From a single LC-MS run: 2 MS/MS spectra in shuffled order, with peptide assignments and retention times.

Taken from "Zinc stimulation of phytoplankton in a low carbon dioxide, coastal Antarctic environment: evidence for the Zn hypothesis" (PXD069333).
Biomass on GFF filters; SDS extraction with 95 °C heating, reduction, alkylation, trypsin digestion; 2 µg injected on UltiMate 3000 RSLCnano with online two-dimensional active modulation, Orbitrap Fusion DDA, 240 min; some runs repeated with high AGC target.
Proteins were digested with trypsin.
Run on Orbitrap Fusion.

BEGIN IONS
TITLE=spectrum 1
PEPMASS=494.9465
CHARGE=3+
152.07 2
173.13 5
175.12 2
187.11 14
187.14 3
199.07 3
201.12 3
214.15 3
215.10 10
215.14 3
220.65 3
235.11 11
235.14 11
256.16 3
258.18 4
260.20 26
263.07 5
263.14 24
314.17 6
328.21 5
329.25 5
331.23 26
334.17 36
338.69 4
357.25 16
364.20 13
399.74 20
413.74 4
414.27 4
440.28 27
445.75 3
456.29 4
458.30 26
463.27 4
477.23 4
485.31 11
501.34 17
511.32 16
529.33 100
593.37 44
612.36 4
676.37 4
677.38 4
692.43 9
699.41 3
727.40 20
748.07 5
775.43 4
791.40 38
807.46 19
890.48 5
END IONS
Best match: KTVTVM[Oxidation]DVVYALK (confident)
Assignments: {"529.33": "b5", "593.37": "y5", "791.40": "b7", "334.17": "internal VYA", "260.20": "y2", "331.23": "y3", "263.14": "internal VY", "727.40": "b7-CH4SO", "807.46": "y7", "501.34": "a5", "511.32": "b5-H2O", "187.11": "internal DV-CO", "235.14": "internal VY-CO", "235.11": "internal YA", "215.10": "internal DV", "692.43": "y6", "314.17": "internal DVV", "173.13": "internal TV-CO", "263.07": "internal M[Oxidation]D", "676.37": "b6", "477.23": "internal DVVY", "338.69": "b6++", "201.12": "internal TV", "256.16": "b5-H2O++"}
RT: 108.7 min

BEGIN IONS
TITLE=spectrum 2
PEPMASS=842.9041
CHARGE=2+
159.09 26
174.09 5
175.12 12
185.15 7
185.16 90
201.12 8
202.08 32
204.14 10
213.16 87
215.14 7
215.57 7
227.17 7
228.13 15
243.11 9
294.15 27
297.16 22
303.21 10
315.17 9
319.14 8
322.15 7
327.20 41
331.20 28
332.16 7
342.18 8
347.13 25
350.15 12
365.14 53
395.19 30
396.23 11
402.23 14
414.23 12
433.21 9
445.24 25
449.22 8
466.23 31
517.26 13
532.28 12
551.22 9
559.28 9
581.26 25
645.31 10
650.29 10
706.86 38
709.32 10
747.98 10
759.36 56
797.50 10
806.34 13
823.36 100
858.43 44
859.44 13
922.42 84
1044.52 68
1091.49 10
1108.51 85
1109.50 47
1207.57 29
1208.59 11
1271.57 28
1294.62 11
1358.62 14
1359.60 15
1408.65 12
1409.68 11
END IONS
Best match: VLNSYWVNQDATM[Oxidation]K (confident)
Assignments: {"823.36": "y7", "185.16": "a2", "213.16": "b2", "1108.51": "y9", "922.42": "y8", "759.36": "y7-CH4SO", "365.14": "internal NSY", "858.43": "y8-CH4SO", "327.20": "b3", "202.08": "internal NS", "466.23": "y4", "395.19": "y3", "1207.57": "y10-CH4SO", "331.20": "y3-CH4SO", "1271.57": "y10", "294.15": "y2", "159.09": "immonium W", "581.26": "y5", "347.13": "internal NSY-H2O", "297.16": "internal LNS-H2O", "228.13": "internal LN", "1358.62": "y11", "402.23": "y4-CH4SO", "517.26": "y5-CH4SO", "806.34": "y7-NH3", "350.15": "internal YW", "414.23": "b4", "1408.65": "y12-CH4SO", "396.23": "b4-H2O", "709.32": "y6", "1091.49": "y9-NH3", "315.17": "internal LNS", "243.11": "internal NQ", "559.28": "b5-H2O", "342.18": "internal VNQ", "449.22": "internal YWV", "322.15": "internal YW-CO", "174.09": "internal NS-CO"}
RT: 97.1 min